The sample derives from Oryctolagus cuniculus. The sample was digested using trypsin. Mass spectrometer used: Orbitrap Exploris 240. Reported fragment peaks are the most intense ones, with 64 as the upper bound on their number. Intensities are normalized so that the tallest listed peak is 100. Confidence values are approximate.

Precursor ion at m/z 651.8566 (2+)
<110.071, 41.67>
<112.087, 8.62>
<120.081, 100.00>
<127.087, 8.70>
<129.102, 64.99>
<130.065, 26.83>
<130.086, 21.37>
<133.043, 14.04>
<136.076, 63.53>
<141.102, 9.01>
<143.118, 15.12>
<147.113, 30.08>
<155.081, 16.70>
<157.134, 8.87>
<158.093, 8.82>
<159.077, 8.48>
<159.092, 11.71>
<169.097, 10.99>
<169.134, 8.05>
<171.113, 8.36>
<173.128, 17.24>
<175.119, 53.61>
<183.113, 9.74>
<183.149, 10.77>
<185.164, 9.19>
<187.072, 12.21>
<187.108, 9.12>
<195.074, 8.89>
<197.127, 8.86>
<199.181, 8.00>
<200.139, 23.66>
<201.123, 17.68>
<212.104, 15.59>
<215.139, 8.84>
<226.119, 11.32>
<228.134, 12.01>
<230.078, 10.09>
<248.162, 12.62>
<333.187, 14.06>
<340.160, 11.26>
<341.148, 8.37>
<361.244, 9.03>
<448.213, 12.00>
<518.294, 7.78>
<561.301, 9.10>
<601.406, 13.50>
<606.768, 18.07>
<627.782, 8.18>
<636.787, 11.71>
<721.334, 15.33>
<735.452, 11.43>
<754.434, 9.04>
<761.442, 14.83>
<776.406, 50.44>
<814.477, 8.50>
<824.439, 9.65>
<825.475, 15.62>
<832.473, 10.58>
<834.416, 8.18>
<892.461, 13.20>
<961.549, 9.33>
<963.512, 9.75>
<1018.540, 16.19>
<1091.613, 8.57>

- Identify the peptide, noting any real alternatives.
  NPGADLFQVLTK (0.99)

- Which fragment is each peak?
  147.113: y(1) +K; 248.162: y(2) +T; 361.244: y(3) +L; 735.452: y(6) +FQV; 1091.613: y(10); 212.104: b(2) +NP; 340.160: b(4) +GA; 129.102: y(1)-H2O; 130.086: y(1)-NH3; 195.074: b(2)-NH3; 226.119: internal-PGA; 341.148: internal-PGAD; 120.081: imm F

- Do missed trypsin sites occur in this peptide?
  There are none.

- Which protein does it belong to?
  Triokinase/FMN cyclase (TKFC, G1SFW1), residues 511 to 522.

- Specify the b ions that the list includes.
  b2 and b4.